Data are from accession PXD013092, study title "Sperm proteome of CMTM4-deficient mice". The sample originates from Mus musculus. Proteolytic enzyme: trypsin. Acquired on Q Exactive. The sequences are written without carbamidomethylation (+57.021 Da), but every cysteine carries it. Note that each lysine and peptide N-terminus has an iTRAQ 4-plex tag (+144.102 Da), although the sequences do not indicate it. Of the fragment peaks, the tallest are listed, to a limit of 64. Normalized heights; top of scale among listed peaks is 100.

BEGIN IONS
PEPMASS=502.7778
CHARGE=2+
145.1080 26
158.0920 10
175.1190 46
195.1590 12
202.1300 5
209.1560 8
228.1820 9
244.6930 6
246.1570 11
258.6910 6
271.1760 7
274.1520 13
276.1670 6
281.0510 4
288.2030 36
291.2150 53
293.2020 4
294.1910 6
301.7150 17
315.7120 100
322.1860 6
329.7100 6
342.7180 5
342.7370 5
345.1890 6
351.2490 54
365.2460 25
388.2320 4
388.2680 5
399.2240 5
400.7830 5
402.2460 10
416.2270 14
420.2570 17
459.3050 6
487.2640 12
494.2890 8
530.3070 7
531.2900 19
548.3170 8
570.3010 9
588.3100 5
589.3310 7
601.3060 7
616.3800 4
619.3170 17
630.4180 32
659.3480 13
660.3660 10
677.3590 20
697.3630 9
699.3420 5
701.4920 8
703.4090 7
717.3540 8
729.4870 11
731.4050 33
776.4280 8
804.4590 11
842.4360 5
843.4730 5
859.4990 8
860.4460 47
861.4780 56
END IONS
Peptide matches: {"EAAATEIR": "99%"}
Molecular formula: C39[13C]3H73N12[15N]O15; Calculated monoisotopic mass: 1003.5420 Da; Explained intensity: 27%; Cleavages seen: 7 of 7; From protein: C-terminal-binding protein 2 (Ctbp2, P56546); Location: 335-342; Measured neutral mass: 1003.541 Da; Order not fixed by the main ion series: none
Peak labels:
ion	m/z
y1	175.1190
y2	288.2030
y5	589.3310
y6	660.3660
y7	731.4050
b1	274.1520
b2	345.1890
b3	416.2270
b4	487.2640
b5	588.3100
b6	717.3540
y1-17	158.0920
y2-17	271.1760
b5-18	570.3010
b6-18	699.3420
a1	246.1570
a3	388.2320
intact tag	145.1080